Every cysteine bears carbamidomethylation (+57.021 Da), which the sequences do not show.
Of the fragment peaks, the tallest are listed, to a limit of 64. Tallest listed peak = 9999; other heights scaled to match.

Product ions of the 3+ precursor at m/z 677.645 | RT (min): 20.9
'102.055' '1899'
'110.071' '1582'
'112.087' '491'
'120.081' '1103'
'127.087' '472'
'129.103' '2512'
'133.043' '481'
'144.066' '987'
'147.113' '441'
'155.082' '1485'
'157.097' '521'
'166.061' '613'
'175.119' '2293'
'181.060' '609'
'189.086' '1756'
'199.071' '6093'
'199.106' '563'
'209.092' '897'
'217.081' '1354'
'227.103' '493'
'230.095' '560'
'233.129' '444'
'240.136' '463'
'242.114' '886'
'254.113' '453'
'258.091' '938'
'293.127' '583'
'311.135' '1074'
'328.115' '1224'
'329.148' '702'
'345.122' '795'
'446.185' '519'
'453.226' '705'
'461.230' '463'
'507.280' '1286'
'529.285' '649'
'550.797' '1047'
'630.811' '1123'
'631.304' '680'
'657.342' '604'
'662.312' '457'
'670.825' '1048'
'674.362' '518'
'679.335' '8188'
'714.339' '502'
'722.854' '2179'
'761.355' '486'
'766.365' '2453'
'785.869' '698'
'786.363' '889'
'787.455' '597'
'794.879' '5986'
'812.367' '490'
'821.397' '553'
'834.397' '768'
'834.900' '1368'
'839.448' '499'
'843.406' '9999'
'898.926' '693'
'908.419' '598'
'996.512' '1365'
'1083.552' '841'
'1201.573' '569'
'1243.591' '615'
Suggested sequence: DTEPGSSPCSPELQGGTRR
Probability: 99%
Runners-up: nothing close
Formula: C80H131N27O33S
Theoretical neutral mass: 2029.9123 Da
Share of listed intensity explained: 79%
Observed mass: 2029.913 Da
Order not shown by the fragments: D1-T2, P11-E12, Q14-R18
Matched peaks:
y1+	175.119
y6+	674.362
y7+	787.455
y9++	507.280
y10++	550.797
y11++	630.811
y12++	679.335
y13++	722.854
y14++	766.365
y15++	794.879
y16++	843.406
b2+	217.081
y5-NH3+	529.285
y6-NH3+	657.342
y9-NH3+	996.512
y10-NH3+	1083.552
y11-NH3+	1243.591
y12-NH3++	670.825
y13-NH3++	714.339
y15-H2O++	785.869
y15-NH3++	786.363
y16-H2O++	834.397
y16-NH3++	834.900
y17-H2O++	898.926
b2-H2O+	199.071
b3-H2O+	328.115
a2+	189.086
internal PG-CO	127.087
internal PG	155.082
internal EP-CO	199.106
internal EP-H2O	209.092
internal EP	227.103
internal PC-CO	230.095
internal PGS	242.114
internal PC	258.091
internal PGSS	329.148
internal SPC	345.122
imm E	102.055
imm R-NH3	112.087
imm C(cam)	133.043

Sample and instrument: Experimental condition: run type: standard. Frag. method: HCD. No biological sample was used; the peptides were synthesised.